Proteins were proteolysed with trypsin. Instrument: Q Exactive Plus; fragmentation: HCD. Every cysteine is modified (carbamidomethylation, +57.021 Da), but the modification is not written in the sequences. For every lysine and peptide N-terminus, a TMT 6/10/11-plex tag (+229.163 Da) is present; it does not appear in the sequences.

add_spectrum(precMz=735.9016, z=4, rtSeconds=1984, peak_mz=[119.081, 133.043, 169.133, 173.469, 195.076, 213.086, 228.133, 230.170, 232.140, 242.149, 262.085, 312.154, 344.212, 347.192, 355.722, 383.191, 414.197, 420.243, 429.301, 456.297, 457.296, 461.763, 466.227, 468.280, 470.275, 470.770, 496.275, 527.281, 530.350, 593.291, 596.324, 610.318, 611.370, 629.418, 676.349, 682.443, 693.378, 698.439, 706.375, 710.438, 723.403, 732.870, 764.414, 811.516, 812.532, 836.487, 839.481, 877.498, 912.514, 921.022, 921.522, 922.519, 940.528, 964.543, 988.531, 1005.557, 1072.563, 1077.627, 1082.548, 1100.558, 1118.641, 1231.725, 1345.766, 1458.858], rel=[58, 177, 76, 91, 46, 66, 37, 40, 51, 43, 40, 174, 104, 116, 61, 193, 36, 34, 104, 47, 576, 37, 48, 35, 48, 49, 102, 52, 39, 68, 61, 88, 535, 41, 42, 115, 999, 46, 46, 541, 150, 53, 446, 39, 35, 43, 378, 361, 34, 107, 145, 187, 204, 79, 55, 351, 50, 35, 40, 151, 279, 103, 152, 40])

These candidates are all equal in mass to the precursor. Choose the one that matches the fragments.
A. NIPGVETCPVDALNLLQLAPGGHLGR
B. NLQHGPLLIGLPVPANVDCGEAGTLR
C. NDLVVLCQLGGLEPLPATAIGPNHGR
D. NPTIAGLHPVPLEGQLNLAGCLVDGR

A = NIPGVETCPVDALNLLQLAPGGHLGR. How many b and y ions does each candidate match? 19 for A, 2 for B, 2 for C and 3 for D.

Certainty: confident, 99%
Fragment ions:
imm. C(cam) 133.04
int(LN) 228.13
whole tag 230.17
y2 232.14
int(LQ) 242.15
int(TC) 262.09
int(PVD) 312.15
b1 344.21
y7^2 347.19
int(PGVE) 383.19
int(DALN) 414.20
a2 429.30
b2 457.30
int(PVDAL) 496.28
y6 596.32
int(PVDALN) 610.32
b4 611.37
y7-17 676.35
a5 682.44
y7 693.38
b5 710.44
y8 764.41
b6 839.48
y9 877.50
y18-17^2 912.51
y18^2 921.02
y18^2 M+1 921.52
b7-18 922.52
b7 940.53
y10-17 988.53
y10 1005.56
a8 1072.56
b8-18 1082.55
b8 1100.56
y11 1118.64
y12 1231.73
y13 1345.77
y14 1458.86